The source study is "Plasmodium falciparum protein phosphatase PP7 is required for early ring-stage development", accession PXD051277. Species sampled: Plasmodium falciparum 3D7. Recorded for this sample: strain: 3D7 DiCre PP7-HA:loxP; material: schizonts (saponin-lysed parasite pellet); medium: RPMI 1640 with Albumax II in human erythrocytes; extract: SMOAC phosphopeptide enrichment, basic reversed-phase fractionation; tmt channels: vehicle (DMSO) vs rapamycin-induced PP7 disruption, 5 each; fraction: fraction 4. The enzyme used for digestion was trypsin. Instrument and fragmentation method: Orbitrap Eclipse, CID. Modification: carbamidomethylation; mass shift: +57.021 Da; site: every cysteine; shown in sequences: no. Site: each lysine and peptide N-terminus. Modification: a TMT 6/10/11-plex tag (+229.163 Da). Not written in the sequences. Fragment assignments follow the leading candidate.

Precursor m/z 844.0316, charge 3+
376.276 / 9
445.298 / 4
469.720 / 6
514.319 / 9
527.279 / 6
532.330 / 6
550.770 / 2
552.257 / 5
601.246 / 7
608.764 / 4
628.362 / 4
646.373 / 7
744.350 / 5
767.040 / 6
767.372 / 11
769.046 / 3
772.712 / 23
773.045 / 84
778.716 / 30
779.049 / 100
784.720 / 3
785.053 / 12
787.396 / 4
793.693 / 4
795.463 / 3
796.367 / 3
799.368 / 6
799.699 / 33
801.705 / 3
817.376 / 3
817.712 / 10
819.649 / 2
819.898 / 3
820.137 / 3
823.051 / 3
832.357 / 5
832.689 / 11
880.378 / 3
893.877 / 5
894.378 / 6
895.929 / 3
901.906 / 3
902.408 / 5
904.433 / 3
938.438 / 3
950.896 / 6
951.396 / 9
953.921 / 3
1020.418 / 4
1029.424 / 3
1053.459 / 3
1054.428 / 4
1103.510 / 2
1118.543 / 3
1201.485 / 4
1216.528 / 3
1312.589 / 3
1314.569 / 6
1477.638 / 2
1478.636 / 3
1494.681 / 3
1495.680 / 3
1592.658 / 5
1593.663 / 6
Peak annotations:
| m/z | ion |
|---|---|
| 376.276 | y1 |
| 445.298 | y2-H3PO4 |
| 469.720 | y6^2 |
| 527.279 | b3-H3PO4 |
| 532.330 | y3-H3PO4 |
| 608.764 | y8^2 |
| 646.373 | y4-H3PO4 |
| 744.350 | y4 |
| 893.877 | b13^2 |
| 894.378 | b13^2 isotope |
| 901.906 | b14-H3PO4^2 |
| 902.408 | b14-H3PO4^2 isotope |
| 904.433 | y14-H3PO4^2 |
| 938.438 | y6 |
| 950.896 | b14^2 |
| 951.396 | b14^2 isotope |
| 1053.459 | y7 |
| 1103.510 | b8-H3PO4 |
| 1118.543 | y8-H3PO4 |
| 1201.485 | b8 |
| 1216.528 | y8 |
| 1312.589 | y9-NH3 |
| 1314.569 | b9 |
| 1477.638 | b10 |
| 1478.636 | b10 isotope |
| 1494.681 | b11-H3PO4 |
| 1495.680 | b11-H3PO4 isotope |
| 1592.658 | b11 |
| 1593.663 | b11 isotope |
Potential peptides:
* NNS[Phospho]NSNNFIYDGHNSS[Phospho]K [80%]
* NNS[Phospho]NSNNFIYDGHNS[Phospho]SK [15%]
* NNSNS[Phospho]NNFIYDGHNSS[Phospho]K [5%]
Too few site-determining ions to place the modification firmly.
Source protein: non-specific serine/threonine protein kinase (PF3D7_0302100, O77306)
Measured neutral mass: 2529.073 Da